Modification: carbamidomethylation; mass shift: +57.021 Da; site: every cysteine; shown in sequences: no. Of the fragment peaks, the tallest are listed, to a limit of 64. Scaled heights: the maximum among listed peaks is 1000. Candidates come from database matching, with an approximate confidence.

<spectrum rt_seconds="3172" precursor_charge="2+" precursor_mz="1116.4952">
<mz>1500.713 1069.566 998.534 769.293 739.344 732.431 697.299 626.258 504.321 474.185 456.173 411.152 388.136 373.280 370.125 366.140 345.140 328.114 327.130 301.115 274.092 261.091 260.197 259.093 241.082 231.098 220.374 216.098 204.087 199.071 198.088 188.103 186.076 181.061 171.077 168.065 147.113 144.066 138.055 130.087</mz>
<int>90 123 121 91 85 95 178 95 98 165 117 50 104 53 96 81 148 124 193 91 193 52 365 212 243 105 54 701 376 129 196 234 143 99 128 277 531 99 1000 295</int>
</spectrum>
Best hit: NTEEEEGNEMAHEVEMIIK (prob. 99%)
Modifications: none
Precursor error: +1.6 ppm
Bonds covered: 11 of 18
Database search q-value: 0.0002
Protein: Coagulation factor X (F10, F6TDH5)
Taxon: Equus caballus
Order not fixed by the main ion series: N1-T2, G7-M10, H12-E13, V14-E15
Interpreted peaks:
b2 216.098
y1 147.113
y2 260.197
y1-NH3 130.087
internal-EE-H2O 241.082
a2 188.103
internal-EE 259.093
b2-H2O 198.088
b3-H2O 327.130
b4 474.185
b3 345.140
b2-NH3 199.071
b3-NH3 328.114
y9 1069.566
y8 998.534
b4-H2O 456.173
internal-TE 231.098
internal-EEE 388.136
y4 504.321
internal-EEE-H2O 370.125
y6 732.431
internal-EGN 301.115
y13 1500.713
y3 373.280
internal-EM 261.091

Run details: Sample origin: Equus caballus. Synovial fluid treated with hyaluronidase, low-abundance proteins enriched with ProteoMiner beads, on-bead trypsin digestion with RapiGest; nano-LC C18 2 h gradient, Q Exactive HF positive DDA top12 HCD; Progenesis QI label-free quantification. The sample: material: synovial fluid; health: osteochondrosis; extract: ProteoMiner low-abundance protein enrichment, on-bead tryptic digest. Digestion enzyme: trypsin.